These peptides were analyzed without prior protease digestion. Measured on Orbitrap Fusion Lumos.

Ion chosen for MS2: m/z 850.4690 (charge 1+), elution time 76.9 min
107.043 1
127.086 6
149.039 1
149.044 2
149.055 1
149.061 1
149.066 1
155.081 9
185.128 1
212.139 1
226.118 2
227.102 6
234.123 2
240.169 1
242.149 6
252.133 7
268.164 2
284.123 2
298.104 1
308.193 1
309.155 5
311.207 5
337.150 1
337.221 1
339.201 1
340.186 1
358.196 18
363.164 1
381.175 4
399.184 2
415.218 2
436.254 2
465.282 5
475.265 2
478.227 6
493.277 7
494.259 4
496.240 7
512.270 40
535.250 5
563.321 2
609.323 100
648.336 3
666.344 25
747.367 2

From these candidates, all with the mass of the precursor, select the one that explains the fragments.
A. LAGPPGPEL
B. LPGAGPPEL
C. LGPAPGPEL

Candidate A, LAGPPGPEL. b and y ions that find a matching peak: 10 for A, 5 for B and 7 for C.

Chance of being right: 99%
Fragment ions:
358.196	y3
415.218	y4
512.270	y5
609.323	y6
666.344	y7
185.128	b2
242.149	b3
339.201	b4
436.254	b5
493.277	b6
340.186	y3-H2O
494.259	y5-H2O
648.336	y7-H2O
475.265	b6-H2O
311.207	a4
465.282	a6
127.086	int. GP-CO
155.081	int. GP
226.118	int. AGP
227.102	int. PE
252.133	int. GPP
284.123	int. GPE
309.155	int. GPPG
381.175	int. PGPE
478.227	int. PPGPE